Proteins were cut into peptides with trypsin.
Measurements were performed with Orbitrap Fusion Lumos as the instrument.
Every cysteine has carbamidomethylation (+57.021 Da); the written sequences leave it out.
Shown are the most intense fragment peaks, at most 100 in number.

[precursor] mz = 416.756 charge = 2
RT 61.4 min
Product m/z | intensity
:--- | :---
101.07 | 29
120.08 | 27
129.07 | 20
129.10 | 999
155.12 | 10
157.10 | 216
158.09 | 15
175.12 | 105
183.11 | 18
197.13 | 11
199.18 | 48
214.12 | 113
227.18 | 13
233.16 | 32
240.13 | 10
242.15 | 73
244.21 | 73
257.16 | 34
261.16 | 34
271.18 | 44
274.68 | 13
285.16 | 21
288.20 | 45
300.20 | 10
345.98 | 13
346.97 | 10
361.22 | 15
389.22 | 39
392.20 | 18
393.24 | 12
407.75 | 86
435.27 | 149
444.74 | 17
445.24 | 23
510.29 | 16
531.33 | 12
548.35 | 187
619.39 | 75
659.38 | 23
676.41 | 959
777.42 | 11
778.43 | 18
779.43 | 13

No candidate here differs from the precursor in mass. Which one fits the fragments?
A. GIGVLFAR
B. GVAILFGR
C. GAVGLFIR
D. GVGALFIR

Candidate D: GVGALFIR.

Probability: 0.99
Assigned peaks: 101.07: GA-CO internal, 120.08: immonium F, 129.07: GA internal, 129.10: a2, 157.10: b2, 158.09: y1-NH3, 175.12: y1, 214.12: b3, 233.16: LF-CO internal, 242.15: GAL internal, 257.16: a4, 261.16: LF internal, 271.18: y2-NH3, 274.68: y4(2+), 285.16: b4, 288.20: y2, 389.22: GALF internal, 407.75: parent-H2O(2+), 435.27: y3, 531.33: y4-NH3, 548.35: y4, 619.39: y5, 659.38: y6-NH3, 676.41: y6